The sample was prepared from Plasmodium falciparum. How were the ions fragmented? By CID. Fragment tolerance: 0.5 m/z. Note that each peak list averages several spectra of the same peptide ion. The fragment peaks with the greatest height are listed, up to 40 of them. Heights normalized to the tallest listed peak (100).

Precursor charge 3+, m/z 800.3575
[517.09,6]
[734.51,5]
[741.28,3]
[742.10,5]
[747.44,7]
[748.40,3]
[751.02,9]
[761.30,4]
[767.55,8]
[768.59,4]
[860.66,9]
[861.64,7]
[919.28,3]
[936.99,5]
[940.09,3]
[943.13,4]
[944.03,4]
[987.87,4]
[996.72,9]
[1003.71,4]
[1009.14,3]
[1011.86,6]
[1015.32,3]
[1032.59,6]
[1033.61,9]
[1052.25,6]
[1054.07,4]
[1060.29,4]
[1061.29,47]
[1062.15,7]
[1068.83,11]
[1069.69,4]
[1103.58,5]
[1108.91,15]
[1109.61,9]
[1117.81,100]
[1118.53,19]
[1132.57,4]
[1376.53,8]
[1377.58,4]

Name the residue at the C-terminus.
F (phenylalanine).

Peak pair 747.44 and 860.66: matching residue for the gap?
Here the gap is 113.22, a match for leucine or isoleucine (L/I) with its residue mass of 113.08.

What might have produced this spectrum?
1. YKIDLNLYDEDVES(+79.97)DVELF [95%]

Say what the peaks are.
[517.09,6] n/a
[734.51,5] n/a
[741.28,3] n/a
[742.10,5] n/a
[747.44,7] b6
[748.40,3] b6 M+1
[751.02,9] n/a
[761.30,4] n/a
[767.55,8] n/a
[768.59,4] n/a
[860.66,9] b7
[861.64,7] n/a
[919.28,3] n/a
[936.99,5] n/a
[940.09,3] n/a
[943.13,4] n/a
[944.03,4] n/a
[987.87,4] n/a
[996.72,9] b16^2
[1003.71,4] n/a
[1009.14,3] n/a
[1011.86,6] b17-H3PO4^2
[1015.32,3] n/a
[1032.59,6] n/a
[1033.61,9] n/a
[1052.25,6] n/a
[1054.07,4] n/a
[1060.29,4] n/a
[1061.29,47] b17^2
[1062.15,7] n/a
[1068.83,11] b18-H3PO4^2
[1069.69,4] n/a
[1103.58,5] n/a
[1108.91,15] b18-H2O^2 or b18-NH3^2
[1109.61,9] y18-H2O^2
[1117.81,100] b18^2
[1118.53,19] y18^2
[1132.57,4] y9
[1376.53,8] y11
[1377.58,4] y11 M+1

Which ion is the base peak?
The peak at m/z 1117.81 is b18^2: the first 18 residues (YKIDLNLYDEDVESDVEL), charge 2+.

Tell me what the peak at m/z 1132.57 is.
m/z 1132.57 is assigned as y9, that is, the last 9 residues (DVESDVELF), charge 1+.

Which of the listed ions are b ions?
b6, b7, b16, b17 and b18.